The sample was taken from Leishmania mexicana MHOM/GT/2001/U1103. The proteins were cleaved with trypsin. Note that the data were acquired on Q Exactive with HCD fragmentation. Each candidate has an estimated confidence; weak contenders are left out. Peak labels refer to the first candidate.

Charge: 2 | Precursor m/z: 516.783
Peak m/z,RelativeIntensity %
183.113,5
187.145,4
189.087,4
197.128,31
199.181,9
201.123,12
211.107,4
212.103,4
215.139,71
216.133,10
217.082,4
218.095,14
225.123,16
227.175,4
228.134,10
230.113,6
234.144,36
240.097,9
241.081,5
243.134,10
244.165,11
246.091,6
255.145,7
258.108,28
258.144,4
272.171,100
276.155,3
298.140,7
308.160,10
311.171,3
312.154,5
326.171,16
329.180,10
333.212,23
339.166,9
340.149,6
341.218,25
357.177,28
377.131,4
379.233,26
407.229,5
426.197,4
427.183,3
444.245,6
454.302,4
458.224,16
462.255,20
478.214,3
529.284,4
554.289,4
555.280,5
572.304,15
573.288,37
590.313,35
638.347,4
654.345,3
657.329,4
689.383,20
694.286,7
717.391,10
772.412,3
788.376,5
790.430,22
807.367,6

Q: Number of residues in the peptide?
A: It has 9 residues.

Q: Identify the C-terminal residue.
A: That is lysine (K).

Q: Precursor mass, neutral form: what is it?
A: Neutral mass: 1031.551 Da; formula: (m/z − 1.00728) × 2.

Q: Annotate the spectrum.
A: 234.14 -> y2 +SK, 333.21 -> y3 +V, 462.26 -> y4 +E, 590.31 -> y5 +Q, 689.38 -> y6 +V, 790.43 -> y7 +T, 243.13 -> b2 +EL, 216.13 -> y2-H2O, 444.25 -> y4-H2O, 572.30 -> y5-H2O, 573.29 -> y5-NH3, 772.41 -> y7-H2O, 225.12 -> b2-H2O, 326.17 -> b3-H2O, 215.14 -> a2, 183.11 -> internal TV-H2O, 201.12 -> internal TV, 228.13 -> internal VQ, 230.11 -> internal QE-CO, 240.10 -> internal QE-H2O, 258.11 -> internal QE, 311.17 -> internal TVQ-H2O, 329.18 -> internal TVQ, 339.17 -> internal VQE-H2O, 357.18 -> internal VQE, 458.22 -> internal TVQE

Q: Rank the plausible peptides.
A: ELTVQEVSK - 0.99

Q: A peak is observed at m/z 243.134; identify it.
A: The ion b2 gives the peak at m/z 243.134; it corresponds to the first 2 residues (EL), charge 1+.